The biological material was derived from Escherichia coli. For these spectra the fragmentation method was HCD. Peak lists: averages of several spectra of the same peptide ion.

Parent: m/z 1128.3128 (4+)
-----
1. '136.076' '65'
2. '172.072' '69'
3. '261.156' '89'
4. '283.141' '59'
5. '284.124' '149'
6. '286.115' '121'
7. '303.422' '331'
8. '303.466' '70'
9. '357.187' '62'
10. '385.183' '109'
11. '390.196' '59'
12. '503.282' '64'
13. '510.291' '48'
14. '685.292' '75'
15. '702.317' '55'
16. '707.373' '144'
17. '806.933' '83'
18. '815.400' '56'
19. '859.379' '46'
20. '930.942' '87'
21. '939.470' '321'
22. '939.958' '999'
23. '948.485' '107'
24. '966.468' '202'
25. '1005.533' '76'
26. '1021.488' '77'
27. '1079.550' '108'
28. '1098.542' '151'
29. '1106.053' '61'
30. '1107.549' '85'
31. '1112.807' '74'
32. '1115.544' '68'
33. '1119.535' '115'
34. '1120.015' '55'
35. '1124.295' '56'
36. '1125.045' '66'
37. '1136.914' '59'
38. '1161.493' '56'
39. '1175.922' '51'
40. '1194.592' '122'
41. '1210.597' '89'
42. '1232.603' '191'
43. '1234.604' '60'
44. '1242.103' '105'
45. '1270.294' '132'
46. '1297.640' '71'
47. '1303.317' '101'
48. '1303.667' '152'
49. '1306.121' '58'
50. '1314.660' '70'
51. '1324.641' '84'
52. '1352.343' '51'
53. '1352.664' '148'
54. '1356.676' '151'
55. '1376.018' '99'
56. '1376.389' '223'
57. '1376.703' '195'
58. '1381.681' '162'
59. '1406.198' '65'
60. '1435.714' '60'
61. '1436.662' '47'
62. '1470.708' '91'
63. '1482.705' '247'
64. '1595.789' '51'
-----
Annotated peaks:
939.958 → y18-NH3^2
1232.603 → y35^3
1303.667 → y37^3+i
1356.676 → b26^2
284.124 → internal PAD
1352.664 → y38^3+i
1270.294 → y36^3
286.115 → b3
385.183 → b4
948.485 → y18^2
1303.317 → y37^3
1376.018 → y39^3
1210.597 → y11-NH3
806.933 → y15^2
685.292 → b7-NH3
172.072 → b2
136.076 → Imm-Y
357.187 → a4
1106.053 → y21^2
1136.914 → y32^3
815.400 → b8
702.317 → b7
1595.789 → y15-NH3
1352.343 → y38^3
510.291 → y4
Proposed peptides:
  GNNVAM[Oxidation]VIN[Deamidated]GDQGTISRIDVLDSDIPADTGVKIGTPFSDLYSK (prob. 90%)
PTMs: oxidation on M6 and deamidation on N9
Monoisotopic mass: 4509.2221 Da
Share of listed intensity explained: 44%
Bonds covered: 13 of 42
Residues the ladder does not order: G1-N2, N9-D11, Q12-D22, S23-I25, A27-D28, T29-D39, L40-K43